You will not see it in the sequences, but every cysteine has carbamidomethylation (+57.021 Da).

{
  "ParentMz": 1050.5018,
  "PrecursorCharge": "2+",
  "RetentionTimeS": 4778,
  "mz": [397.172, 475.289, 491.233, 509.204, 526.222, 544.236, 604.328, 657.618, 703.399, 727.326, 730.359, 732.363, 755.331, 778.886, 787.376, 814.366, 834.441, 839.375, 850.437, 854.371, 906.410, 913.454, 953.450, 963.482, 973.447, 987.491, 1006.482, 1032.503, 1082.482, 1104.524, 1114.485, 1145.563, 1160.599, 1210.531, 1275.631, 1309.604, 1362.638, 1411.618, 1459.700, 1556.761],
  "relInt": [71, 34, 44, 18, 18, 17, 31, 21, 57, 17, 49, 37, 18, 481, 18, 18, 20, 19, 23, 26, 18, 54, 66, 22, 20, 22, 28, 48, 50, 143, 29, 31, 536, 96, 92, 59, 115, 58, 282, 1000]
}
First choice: AQGGETPPSDPTCVVEGAVTK (90%)
PTMs: only the fixed ones | Molecular formula: C87H142N24O34S | Theoretical neutral mass: 2098.9841 Da | Precursor error: +2.4 ppm | Intensity explained: 70% | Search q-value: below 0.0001 | Protein match: SRS30C (BN1205_020430, B6KDK1)
Explained peaks: 397.172 int. PPSD, 475.289 y5, 526.222 b6-H2O, 544.236 b6, 604.328 y6, 703.399 y7, 730.359 y14(2+), 778.886 y15(2+), 1160.599 y11, 1275.631 y12, 1459.700 y14, 1556.761 y15

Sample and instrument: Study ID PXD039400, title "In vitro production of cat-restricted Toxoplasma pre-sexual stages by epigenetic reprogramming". The study covers Homo sapiens and Toxoplasma gondii RH. Recorded for this sample: strain: RH AP2XII-1 mAID / AP2XI-2 mAID; material: infected human foreskin fibroblast cells; genotype: AP2XII-1 and AP2XI-2 conditional double knockdown (auxin-inducible degron); treatment: indole-3-acetic acid (AP2 depletion); time: 48 h; medium: DMEM with 10% fetal bovine serum. Cleavage enzyme: trypsin. Instrument | Q Exactive HF.